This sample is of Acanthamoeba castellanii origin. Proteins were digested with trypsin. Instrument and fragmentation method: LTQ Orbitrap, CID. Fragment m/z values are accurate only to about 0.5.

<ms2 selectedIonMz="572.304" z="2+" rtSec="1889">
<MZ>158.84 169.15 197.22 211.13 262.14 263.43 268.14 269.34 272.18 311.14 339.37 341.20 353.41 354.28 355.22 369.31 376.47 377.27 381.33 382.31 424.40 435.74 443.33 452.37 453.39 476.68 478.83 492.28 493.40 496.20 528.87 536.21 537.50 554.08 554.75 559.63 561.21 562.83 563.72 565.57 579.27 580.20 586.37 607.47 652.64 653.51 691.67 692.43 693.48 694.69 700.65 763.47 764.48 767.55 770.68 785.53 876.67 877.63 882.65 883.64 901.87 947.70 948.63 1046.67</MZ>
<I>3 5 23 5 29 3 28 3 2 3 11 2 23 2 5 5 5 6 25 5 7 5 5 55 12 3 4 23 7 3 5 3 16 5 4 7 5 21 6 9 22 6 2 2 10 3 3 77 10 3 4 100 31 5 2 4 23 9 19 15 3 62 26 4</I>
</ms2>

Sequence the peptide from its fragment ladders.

In neutral form, the 2+ precursor at m/z 572.304 has a mass of 1142.593 Da.

Starting from water plus a proton (19.018), the y series reads from the C-terminus:
y2 262.14: +243.12 = a gap that may be D + K/Q, or E + N, or G + W, or R + S (this step gives no order)
y3 377.27: +115.13 = D
y4 492.28: +115.01 = D
y5 579.27: +86.99 = S
y6 692.43: +113.16 = L/I
y7 763.47: +71.04 = A
y8 876.67: +113.20 = L/I
y9 947.70: +71.03 = A
y10 1046.67: +98.97 = V
How far from the last y ion to MH+? 96.93 = P

b ions in order from the N-terminus, measured from a proton (1.007):
b2 197.22: +196.21 = a gap that may be P + V (this step gives no order)
b3 268.14: +70.92 = A
b4 381.33: +113.19 = L/I
b5 452.37: +71.04 = A
b6 565.57: +113.20 = L/I
b7 652.64: +87.07 = S
b8 767.55: +114.91 = D
b9 882.65: +115.10 = D
Whole peptide (MH+, less water) minus the last b ion: 242.94 = a gap that may be D + K/Q, or E + N, or G + W, or R + S (this step gives no order)

What the steps support is PVALALSDD{243.12}; they leave the rest open. Leu and Ile weigh the same, so both are written L.

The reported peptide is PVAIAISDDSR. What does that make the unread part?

SR weighs 243.133, for the gap of 243.12.
Its calculated mass is 1142.593 Da, and the precursor gives 1142.593.

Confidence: 99%
Ions assigned: 169.15 is a2 | 197.22 is b2 | 262.14 is y2 | 268.14 is b3 | 353.41 is a4 | 377.27 is y3 | 381.33 is b4 | 424.40 is a5 | 452.37 is b5 | 453.39 is b5 iso1 | 492.28 is y4 | 493.40 is y4 iso1 | 537.50 is a6 | 565.57 is b6 | 579.27 is y5 | 580.20 is y5 iso1 | 652.64 is b7 | 653.51 is b7 iso1 | 692.43 is y6 | 693.48 is y6 iso1 | 763.47 is y7 | 764.48 is y7 iso1 | 767.55 is b8 | 876.67 is y8 | 877.63 is y8 iso1 | 882.65 is b9 | 947.70 is y9 | 948.63 is y9 iso1 | 1046.67 is y10